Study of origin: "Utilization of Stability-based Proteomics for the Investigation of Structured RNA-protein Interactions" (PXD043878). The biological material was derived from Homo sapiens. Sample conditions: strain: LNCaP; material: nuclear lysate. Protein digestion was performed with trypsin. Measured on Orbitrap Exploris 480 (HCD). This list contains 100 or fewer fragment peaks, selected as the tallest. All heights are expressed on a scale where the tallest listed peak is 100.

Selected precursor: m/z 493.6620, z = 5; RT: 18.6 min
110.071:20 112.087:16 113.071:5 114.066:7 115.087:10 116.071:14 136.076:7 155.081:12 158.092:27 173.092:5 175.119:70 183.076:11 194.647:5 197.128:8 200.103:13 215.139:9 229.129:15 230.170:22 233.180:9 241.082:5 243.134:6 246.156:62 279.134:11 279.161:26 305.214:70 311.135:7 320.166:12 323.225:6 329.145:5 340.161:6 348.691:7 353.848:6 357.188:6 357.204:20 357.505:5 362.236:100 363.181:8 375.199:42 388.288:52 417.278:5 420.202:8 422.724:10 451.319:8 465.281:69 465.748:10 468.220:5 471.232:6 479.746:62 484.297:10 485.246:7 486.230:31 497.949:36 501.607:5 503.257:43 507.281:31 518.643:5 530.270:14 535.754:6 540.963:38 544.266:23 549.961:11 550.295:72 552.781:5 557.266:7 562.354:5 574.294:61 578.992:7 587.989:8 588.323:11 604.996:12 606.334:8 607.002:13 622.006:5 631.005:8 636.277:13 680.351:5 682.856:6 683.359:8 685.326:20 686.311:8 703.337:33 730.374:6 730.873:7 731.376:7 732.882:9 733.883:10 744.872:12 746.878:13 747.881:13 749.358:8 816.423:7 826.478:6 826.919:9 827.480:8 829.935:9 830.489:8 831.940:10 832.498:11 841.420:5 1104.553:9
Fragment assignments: 175.119 is y1 +R | 246.156 is y2 +A | 375.199 is y3 +E | 503.257 is y4 +Q | 574.294 is y5 +A | 703.337 is y6 +E | 816.423 is y7 +L | 357.204 is b3^2 +(+304.21)-HRD | 422.724 is b4^2 +M | 479.746 is b5^2 +N | 320.166 is b5^3 | 544.266 is b6^2 +E | 363.181 is b6^3 | 507.281 is b7^3 +K(+304.21) | 550.295 is b8^3 +E | 587.989 is b9^3 +L | 631.005 is b10^3 +E | 158.092 is y1-NH3 | 229.129 is y2-NH3 | 357.188 is y3-H2O | 485.246 is y4-H2O | 486.230 is y4-NH3 | 557.266 is y5-NH3 | 279.134 is y5-NH3^2 | 685.326 is y6-H2O | 686.311 is y6-NH3 | 348.691 is b3-NH3^2 | 471.232 is b5-NH3^2 | 535.754 is b6-NH3^2 | 200.103 is internal AQ | 215.139 is internal EL-CO | 243.134 is internal EL | 311.135 is internal EAQ-H2O | 329.145 is internal EAQ | 562.354 is internal EK(+304.21) | 110.071 is immonium H | 112.087 is immonium R-NH3 | 305.214 is intact tag | 588.323 is b9^3 M+1
Top hit: (+304.21)-HRDMNEK(+304.21)ELEAQEAR
Assignment confidence: 99%
Modified residues: a TMTpro tag on the N-terminus and a TMTpro tag on K7 | Bond coverage: 12 of 14 | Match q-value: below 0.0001 | Protein match: RNA polymerase II-associated factor 1 homolog (PAF1, Q8N7H5) | Position in protein: 353-367 | Species: Homo sapiens | Precursor neutral mass: 2463.274 Da